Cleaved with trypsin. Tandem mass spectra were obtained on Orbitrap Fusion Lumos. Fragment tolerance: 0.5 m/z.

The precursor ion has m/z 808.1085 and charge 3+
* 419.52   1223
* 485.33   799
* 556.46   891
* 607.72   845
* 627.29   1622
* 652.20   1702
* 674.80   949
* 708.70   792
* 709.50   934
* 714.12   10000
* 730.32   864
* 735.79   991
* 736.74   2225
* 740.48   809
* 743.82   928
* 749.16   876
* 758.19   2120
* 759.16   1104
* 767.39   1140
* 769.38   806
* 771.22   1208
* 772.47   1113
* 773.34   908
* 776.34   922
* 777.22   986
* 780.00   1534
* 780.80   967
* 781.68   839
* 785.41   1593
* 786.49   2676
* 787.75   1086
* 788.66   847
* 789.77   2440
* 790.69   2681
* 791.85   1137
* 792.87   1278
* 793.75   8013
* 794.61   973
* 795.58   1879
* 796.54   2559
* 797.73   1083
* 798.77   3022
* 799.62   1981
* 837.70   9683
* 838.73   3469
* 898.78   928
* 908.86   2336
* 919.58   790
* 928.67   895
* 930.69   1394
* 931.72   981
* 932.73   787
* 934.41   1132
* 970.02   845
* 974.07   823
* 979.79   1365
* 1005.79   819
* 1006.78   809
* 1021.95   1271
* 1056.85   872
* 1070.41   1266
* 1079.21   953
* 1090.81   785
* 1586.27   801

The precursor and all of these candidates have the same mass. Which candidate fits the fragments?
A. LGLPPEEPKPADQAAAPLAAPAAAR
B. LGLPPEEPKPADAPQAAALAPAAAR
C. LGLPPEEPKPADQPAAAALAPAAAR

A (LGLPPEEPKPADQAAAPLAAPAAAR).

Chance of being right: 99%
Peak annotations:
419.52: y9 2+
485.33: y5
556.46: y6
607.72: b6
708.70: a7
714.12: y22 3+
736.74: b7
740.48: y8
749.16: b15-H2O 2+
758.19: b15 2+
793.75: b16 2+
795.58: y17 2+
837.70: y9
838.73: y9 iso1
898.78: b18 2+
908.86: y10 or y19 2+
934.41: b19 2+
979.79: y11
1021.95: y21 2+
1070.41: y22 2+